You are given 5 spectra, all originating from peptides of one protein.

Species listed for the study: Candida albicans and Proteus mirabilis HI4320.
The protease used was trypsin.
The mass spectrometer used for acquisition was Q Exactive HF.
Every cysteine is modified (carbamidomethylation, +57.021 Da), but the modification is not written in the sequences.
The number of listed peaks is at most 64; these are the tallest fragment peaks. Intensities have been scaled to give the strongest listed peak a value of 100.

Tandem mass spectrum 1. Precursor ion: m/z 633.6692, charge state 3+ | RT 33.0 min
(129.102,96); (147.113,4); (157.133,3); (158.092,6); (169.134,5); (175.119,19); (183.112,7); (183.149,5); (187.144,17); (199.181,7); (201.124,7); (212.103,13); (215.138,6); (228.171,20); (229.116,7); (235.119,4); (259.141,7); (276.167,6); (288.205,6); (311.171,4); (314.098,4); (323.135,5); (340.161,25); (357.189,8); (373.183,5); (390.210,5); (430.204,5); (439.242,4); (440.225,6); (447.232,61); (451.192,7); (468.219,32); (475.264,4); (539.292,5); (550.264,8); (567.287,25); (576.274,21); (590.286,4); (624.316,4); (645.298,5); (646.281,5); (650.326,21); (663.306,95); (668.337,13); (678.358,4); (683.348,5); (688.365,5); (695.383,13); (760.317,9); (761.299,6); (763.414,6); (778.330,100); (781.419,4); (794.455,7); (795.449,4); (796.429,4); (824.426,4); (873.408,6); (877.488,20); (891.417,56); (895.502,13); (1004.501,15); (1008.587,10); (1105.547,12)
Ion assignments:
175.119	y1 +R
276.167	y2 +T
390.210	y3 +N
447.232	y4 +G
576.274	y5 +E
663.306	y6 +S
778.330	y7 +D
891.417	y8 +I
1004.501	y9 +I
1105.547	y10 +T
228.171	b2 +VK
695.383	b6
794.455	b7 +V
895.502	b8 +T
1008.587	b9 +I
158.092	y1-NH3
259.141	y2-NH3
373.183	y3-NH3
430.204	y4-NH3
645.298	y6-H2O
646.281	y6-NH3
760.317	y7-H2O
873.408	y8-H2O
678.358	b6-NH3
877.488	b8-H2O
183.112	int(VT-H2O)
187.144	int(TI-CO)
201.124	int(VT)
212.103	int(PN)
215.138	int(TI)
340.161	int(PNQ)
468.219	int(PNQQ)
567.287	int(PNQQV)
668.337	int(PNQQVT)
Peptide call: VKPNQQVTIIDSEGNTR (98%)

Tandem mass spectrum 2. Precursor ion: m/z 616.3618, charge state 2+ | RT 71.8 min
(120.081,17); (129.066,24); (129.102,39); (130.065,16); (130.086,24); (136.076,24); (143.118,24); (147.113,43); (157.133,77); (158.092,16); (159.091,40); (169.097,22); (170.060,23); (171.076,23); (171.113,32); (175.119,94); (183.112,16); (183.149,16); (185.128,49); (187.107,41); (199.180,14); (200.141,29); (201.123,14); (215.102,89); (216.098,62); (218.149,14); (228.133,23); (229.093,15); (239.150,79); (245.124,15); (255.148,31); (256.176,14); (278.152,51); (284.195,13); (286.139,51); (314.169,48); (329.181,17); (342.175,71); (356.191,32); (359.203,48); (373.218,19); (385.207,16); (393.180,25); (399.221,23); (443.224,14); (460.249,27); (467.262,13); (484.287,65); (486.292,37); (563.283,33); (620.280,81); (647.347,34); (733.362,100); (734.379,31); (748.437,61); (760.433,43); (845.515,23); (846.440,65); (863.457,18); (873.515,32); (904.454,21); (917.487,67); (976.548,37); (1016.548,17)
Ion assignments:
175.119	y1 +R
359.203	y3 +PS
748.437	y6 +YII
863.457	y7 +D
976.548	y8 +L
256.176	b2 +VR
484.287	b4 +LD
647.347	b5 +Y
760.433	b6 +I
873.515	b7 +I
158.092	y1-NH3
245.124	y2-NH3
342.175	y3-NH3
846.440	y7-NH3
239.150	b2-NH3
467.262	b4-NH3
136.076	immonium Y
Peptide call: VRLDYIIPSR (99%)
Another precursor seems to contribute: VDVALLCSPTR, charge 2, m/z 615.83; its peaks: b2 215.102, b3 314.169, y3 373.218, b4 385.207, y4 460.249, y5 620.280, y6 733.362, y8 917.487, y9 1016.548

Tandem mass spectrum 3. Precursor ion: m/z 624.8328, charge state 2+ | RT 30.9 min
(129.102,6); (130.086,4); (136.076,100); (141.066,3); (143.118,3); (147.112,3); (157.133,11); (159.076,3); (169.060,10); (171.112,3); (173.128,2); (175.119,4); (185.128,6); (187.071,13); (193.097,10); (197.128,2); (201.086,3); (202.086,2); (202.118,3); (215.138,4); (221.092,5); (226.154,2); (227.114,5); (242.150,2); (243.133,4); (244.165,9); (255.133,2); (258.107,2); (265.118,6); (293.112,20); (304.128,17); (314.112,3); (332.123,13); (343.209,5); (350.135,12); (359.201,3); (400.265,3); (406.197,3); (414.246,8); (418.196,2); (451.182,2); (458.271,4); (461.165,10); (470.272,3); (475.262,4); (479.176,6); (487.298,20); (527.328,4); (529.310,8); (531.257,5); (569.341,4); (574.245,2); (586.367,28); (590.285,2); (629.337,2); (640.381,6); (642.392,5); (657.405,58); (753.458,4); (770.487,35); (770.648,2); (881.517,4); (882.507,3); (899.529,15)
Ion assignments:
147.112	y1 +K
244.165	y2 +P
400.265	y3 +R
487.298	y4 +S
586.367	y5 +V
657.405	y6 +A
770.487	y7 +L
899.529	y8 +E
187.071	b2 +EG
350.135	b3 +Y
479.176	b4 +E
129.102	y1-H2O
130.086	y1-NH3
226.154	y2-H2O
470.272	y4-NH3
569.341	y5-NH3
640.381	y6-NH3
753.458	y7-NH3
881.517	y8-H2O
882.507	y8-NH3
169.060	b2-H2O
332.123	b3-H2O
461.165	b4-H2O
574.245	b5-H2O
159.076	a2
451.182	a4
143.118	int(AV-CO)
157.133	int(LA-CO)
171.112	int(AV)
185.128	int(LA)
193.097	int(GY-CO)
215.138	int(EL-CO)
221.092	int(GY)
243.133	int(EL)
265.118	int(YE-CO)
293.112	int(YE)
343.209	int(VSR)
406.197	int(YEL)
414.246	int(AVSR)
136.076	immonium Y
Peptide call: EGYELAVSRPK (99%)

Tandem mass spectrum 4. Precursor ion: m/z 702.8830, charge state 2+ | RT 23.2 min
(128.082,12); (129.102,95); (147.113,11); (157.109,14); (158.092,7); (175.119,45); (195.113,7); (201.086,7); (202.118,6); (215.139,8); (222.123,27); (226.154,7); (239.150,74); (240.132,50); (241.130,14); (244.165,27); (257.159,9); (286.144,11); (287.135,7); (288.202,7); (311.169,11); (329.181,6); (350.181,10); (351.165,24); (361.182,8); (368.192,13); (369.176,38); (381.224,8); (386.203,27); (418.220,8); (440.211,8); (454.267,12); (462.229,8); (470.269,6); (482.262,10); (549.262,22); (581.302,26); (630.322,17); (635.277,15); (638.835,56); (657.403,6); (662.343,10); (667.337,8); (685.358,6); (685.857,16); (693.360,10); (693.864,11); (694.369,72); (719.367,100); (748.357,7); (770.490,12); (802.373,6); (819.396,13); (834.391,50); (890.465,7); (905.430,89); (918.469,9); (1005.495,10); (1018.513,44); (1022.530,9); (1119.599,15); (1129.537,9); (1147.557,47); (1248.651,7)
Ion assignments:
147.113	y1 +K
244.165	y2 +P
657.403	y6
770.490	y7 +L
1119.599	y10 +GYE
1248.651	y11 +E
635.277	b5
748.357	b6 +L
819.396	b7 +A
918.469	b8 +V
1005.495	b9 +S
581.302	b10^2+ +R
129.102	y1-H2O
226.154	y2-H2O
470.269	y4-NH3
802.373	b7-NH3
890.465	a8
694.369	prec-NH3^2+
Peptide call: REGYELAVSRPK (99%)
Another precursor seems to contribute: QKEIADGLSSAER, charge 2, m/z 702.36; its peaks: y1 175.119, b2 257.159, b3 386.203, y4 462.229, y5 549.262, y6 662.343, y7 719.367, y8 834.391, y9 905.430, y10 1018.513, y11 1147.557

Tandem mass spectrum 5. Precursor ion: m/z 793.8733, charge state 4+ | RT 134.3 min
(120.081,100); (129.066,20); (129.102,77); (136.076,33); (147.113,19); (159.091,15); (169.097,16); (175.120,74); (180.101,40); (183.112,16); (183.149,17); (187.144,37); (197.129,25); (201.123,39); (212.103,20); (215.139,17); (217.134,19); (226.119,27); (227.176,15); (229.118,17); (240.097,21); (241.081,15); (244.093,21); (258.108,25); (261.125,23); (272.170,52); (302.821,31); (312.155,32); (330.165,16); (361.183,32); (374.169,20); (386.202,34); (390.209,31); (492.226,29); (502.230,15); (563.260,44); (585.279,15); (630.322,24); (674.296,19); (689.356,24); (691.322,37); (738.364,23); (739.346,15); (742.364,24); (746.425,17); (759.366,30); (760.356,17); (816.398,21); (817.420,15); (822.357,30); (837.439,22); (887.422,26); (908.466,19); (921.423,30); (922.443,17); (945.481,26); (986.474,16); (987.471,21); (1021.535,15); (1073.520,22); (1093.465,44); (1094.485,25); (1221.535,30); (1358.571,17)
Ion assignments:
175.120	y1 +R
361.183	y3 +GE
492.226	y4 +M
563.260	y5 +A
691.322	y6 +Q
822.357	y7 +M
921.423	y8 +V
1093.465	y10 +GD
1221.535	y11 +Q
1358.571	y12 +H
386.202	b3 +KQE
630.322	b5 +PF
759.366	b6 +E
887.422	b7 +Q
674.296	y6-NH3
120.081	b2-H2O^2+
312.155	int(TID-H2O)
330.165	int(TID)
374.169	int(EPF)
502.230	int(QEPF)
Peptide call: KQEPFEQVTIDIEEQHQGDVMQAMGER (99%)

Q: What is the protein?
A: Large ribosomal subunit assembly factor BipA (typA, B4EZC1, Proteus mirabilis).

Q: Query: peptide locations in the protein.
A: VKPNQQVTIIDSEGNTR (231-247), REGYELAVSRPK (375-386), EGYELAVSRPK (376-386), KQEPFEQVTIDIEEQHQGDVMQAMGER (396-422), VRLDYIIPSR (437-446).

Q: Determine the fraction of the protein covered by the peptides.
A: 66 of the 605 residues, or 11%.